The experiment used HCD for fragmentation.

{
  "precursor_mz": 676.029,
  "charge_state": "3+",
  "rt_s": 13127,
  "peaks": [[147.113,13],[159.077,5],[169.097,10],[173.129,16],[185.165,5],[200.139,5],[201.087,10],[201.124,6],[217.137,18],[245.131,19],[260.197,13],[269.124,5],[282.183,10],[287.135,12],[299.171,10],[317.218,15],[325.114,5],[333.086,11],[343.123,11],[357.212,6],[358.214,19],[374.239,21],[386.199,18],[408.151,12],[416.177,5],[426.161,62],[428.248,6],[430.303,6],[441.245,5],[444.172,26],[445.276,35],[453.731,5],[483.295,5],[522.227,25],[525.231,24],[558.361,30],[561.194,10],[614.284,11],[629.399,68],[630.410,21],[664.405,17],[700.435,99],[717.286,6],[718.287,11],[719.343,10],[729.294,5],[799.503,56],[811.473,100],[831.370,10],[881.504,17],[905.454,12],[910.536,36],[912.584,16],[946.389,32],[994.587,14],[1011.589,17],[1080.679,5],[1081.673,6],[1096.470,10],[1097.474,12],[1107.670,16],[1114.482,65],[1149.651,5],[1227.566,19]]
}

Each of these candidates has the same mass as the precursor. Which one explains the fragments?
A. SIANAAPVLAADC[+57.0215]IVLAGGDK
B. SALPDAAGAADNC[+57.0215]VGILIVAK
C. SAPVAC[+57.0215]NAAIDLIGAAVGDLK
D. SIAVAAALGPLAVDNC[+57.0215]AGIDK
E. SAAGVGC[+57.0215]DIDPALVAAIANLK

Select E (SAAGVGC[+57.0215]DIDPALVAAIANLK). Series b and y, matched ions: 3 for A, 4 for B, 3 for C, 2 for D and 18 for E.

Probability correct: 99%
Matched peaks: 700.435 = y7 | 629.399 = y6 | 1114.482 = b12 | 799.503 = y8 | 445.276 = y4 | 946.389 = b10 | 558.361 = y5 | 374.239 = y3 | 1227.566 = b13 | 386.199 = b5 | 912.584 = y9 | 147.113 = y1 | 260.197 = y2 | 1097.474 = b12-H2O 13C | 287.135 = b4 | 333.086 = GC[+57.0215]D internal | 718.287 = b8 | 831.370 = b9 | 1096.470 = b12-H2O | 282.183 = PAL internal | 299.171 = IAN internal | 169.097 = PA internal | 357.212 = y3-NH3 | 1081.673 = y11 13C | 428.248 = y4-NH3 | 159.077 = b2 | 1080.679 = y11 | 269.124 = b4-H2O